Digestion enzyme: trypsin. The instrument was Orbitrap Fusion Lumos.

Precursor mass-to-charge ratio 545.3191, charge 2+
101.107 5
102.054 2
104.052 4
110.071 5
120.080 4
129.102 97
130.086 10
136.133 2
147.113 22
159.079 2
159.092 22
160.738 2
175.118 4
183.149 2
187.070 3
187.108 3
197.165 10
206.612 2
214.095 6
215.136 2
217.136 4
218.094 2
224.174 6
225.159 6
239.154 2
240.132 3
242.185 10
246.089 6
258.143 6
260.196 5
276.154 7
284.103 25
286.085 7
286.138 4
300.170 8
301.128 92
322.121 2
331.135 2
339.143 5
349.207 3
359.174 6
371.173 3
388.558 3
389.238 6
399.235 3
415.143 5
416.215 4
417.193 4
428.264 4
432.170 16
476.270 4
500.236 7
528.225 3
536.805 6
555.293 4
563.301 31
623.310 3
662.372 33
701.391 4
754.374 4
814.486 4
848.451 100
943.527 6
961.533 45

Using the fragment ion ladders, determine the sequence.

Since the precursor at m/z 545.3191 has charge 2+, its neutral mass is 1088.624 Da.

Reading from the C-terminal end, the y series starts at water plus a proton (19.018):
y1 147.113: +128.095 = K
y2 276.154: +129.041 = E
y3 389.238: +113.084 = L/I
y4 476.270: +87.032 = S
y5 563.301: +87.031 = S
y6 662.372: +99.071 = V
y7 848.451: +186.079 = W
y8 961.533: +113.082 = L/I
Going from the last y ion to the whole peptide (MH+): 128.10 = K

For the b series, read from the N-terminus and start from a proton (1.007):
b2 242.185: +241.178 = a gap (could be K + L/I, in either order)
b3 428.264: +186.079 = W
b(n) 701.391: +273.127 = a gap (could be C(+57.02) + L/I, or S + W, in either order)
b(n) 814.486: +113.095 = L/I
b(n) 943.527: +129.041 = E
What is left from the last b ion to MH+ less water: 128.09 = K

This spectrum was matched to KLWVSSLEK, which has a computed mass of 1088.623 Da. Caveat: nothing in these steps tells L from I.

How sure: 99%
Labelled peaks: y1 +K = 147.113; y2 +E = 276.154; y3 +L = 389.238; y4 +S = 476.270; y5 +S = 563.301; y6 +V = 662.372; y7 +W = 848.451; y8 +L = 961.533; b2 +KL = 242.185; b3 +W = 428.264; b6 +VSS = 701.391; b7 +L = 814.486; b8 +E = 943.527; y1-H2O = 129.102; y1-NH3 = 130.086; y2-H2O = 258.143; y7-NH3^2+ = 416.215; b2-H2O = 224.174; b2-NH3 = 225.159; b7-NH3^2+ = 399.235; a1 = 101.107; p-NH3^2+ = 536.805; internal-VS = 187.108; internal-LW = 300.170; imm(E) = 102.054; imm(W) = 159.092